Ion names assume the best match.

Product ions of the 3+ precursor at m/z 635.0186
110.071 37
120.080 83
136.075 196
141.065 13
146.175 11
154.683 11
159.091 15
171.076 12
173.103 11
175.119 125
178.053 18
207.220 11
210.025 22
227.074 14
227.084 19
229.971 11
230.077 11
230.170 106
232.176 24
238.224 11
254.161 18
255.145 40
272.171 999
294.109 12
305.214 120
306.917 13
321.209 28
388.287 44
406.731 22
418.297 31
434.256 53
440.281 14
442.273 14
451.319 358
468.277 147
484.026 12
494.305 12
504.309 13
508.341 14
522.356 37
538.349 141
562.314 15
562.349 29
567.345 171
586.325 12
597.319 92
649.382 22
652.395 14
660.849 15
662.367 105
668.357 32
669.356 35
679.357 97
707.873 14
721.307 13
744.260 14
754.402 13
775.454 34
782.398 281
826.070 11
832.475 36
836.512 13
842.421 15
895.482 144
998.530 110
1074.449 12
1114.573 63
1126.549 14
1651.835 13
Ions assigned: 136.075 (Imm-Y) | 305.214 (tag ion) | 434.256 (b1) | 451.319 (y1) | 538.349 (y2) | 597.319 (b2) | 649.382 (y3-NH3) | 668.357 (b3) | 754.402 (a4) | 782.398 (b4) | 895.482 (b5)
Proposed sequence: (+304.21)-EYANLINDQSK(+304.21)
P(correct): 0.99
Elemental formula: C71[13C]14H137N17[15N]4O27 | Calculated monoisotopic mass: 1902.0344 Da | Precursor mass error: -0.2 ppm | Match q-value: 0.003 | Neutral mass: 1902.034 Da

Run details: Proteolysis: trypsin. Data were collected on Orbitrap Exploris 480. The software merged each recognised isotope cluster into one peak at charge 1.